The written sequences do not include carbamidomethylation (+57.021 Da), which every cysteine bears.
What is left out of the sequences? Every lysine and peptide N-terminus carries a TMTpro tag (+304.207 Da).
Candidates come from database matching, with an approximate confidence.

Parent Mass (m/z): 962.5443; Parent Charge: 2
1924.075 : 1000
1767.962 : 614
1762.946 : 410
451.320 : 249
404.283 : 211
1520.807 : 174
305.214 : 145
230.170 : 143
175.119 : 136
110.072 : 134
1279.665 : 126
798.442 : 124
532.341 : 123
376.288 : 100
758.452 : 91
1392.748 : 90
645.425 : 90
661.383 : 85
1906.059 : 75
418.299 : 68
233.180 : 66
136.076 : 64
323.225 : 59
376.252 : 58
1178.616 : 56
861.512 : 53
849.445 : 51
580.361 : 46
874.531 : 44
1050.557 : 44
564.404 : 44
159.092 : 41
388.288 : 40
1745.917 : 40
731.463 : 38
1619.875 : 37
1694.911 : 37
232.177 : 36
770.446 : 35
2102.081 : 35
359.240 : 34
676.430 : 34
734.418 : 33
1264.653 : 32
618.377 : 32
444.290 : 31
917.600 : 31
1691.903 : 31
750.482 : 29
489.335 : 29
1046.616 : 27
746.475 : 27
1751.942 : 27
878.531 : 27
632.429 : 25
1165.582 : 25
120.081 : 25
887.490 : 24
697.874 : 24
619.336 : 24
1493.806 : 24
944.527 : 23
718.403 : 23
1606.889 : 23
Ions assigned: {"imm(Y)": 136.076, "y1+": 175.119, "cleaved tag": 305.214, "a1+": 376.288, "b1+": 404.283, "b2+": 532.341, "b3+": 645.425, "b4+": 746.475, "y8+": 758.452, "b5+": 874.531, "y9+": 887.490, "y10+": 1050.557, "y11+": 1178.616, "y12+": 1279.665, "y13+": 1392.748, "y14+": 1520.807, "precursor+": 1924.075}
Best hit: VQLTQYEASAAGLIR, near certain, 99%
Mods: only the fixed ones
Precursor error: -0.5 ppm
Protein match: Dipeptidyl peptidase 3 (DPP3, A0A9F2QZN9)
Location: 682-696
Measured neutral mass: 1923.074 Da
Residues the ladder does not order: A8-I14

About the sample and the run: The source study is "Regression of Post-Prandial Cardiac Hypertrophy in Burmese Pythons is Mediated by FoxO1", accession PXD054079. Sampled organism(s): Python bivittatus. Sample details: material: heart ventricle tissue; mixed: pooled feeding timepoints (TMT multiplex). Enzyme: trypsin. Instrument of acquisition: Q Exactive HF-X. Multiply charged fragments may be listed at their singly charged m/z, since the data were charge-deconvoluted.